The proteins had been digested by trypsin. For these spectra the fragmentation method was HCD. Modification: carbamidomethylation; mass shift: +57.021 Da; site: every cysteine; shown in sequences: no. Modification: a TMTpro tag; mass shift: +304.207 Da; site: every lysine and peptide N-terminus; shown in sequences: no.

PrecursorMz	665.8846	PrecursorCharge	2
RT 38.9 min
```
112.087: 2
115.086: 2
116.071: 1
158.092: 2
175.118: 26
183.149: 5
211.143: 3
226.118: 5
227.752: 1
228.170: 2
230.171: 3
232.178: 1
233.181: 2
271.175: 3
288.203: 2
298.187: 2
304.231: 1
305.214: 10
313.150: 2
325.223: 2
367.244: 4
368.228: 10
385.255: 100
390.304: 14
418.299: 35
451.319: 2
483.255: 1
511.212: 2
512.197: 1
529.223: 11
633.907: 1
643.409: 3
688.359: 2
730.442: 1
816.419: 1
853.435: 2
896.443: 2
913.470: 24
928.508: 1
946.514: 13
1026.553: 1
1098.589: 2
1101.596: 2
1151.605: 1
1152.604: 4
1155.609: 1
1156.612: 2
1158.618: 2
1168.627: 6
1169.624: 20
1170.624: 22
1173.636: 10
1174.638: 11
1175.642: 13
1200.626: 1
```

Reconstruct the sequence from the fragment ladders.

Taking the precursor at m/z 665.8846 with its charge of 2+, we get a neutral mass of 1329.755 Da.

We read the y series from the C-terminus, starting from water plus a proton (19.018):
y1 175.118: +156.100 = R
y2 288.203: +113.085 = L/I
y3 385.255: +97.052 = P
y? 688.359: +303.104 = an unread stretch
y? 816.419: +128.060 = Q
y? 913.470: +97.051 = P
Interval from the last y ion to the full peptide (MH+): 417.29 = L/I with the terminal +304.21

Series: b; read from: N-terminus; start: a proton (1.007):
b1 418.299: +417.292 = L/I with the terminal +304.21
b3 643.409: +225.110 = a gap, perhaps P + Q
b4 730.442: +87.033 = S
b6 946.514: +216.072 = a gap, perhaps D + T, or E + S
Gap from the last b ion to MH+ - H2O: 366.24 = an unread stretch

Partial sequence: LPQS(216.072 Da)PLR. L = Leu or Ile.

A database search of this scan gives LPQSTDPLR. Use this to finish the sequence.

TD accounts for the 216.072 gap (calc. 216.075).
Whole peptide: calculated 1329.758 Da, measured 1329.755.

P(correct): 0.99
Fragment annotation: imm(R-NH3) 112.087, y_1-NH3+ 158.092, y_1+ 175.118, int(PL-CO) 183.149, int(PL) 211.143, int(PQ) 226.118, y_2-NH3+ 271.175, y_2+ 288.203, intact tag 305.214, int(PQS) 313.150, y_3-H2O+ 367.244, y_3-NH3+ 368.228, y_3+ 385.255, a_1+ 390.304, b_1+ 418.299, y_4-NH3+ 483.255, int(PQSTD) 529.223, b_3+ 643.409, y_6+ 688.359, b_4+ 730.442, y_7+ 816.419, y_8-NH3+ 896.443, y_8+ 913.470, b_6-H2O+ 928.508, b_6+ 946.514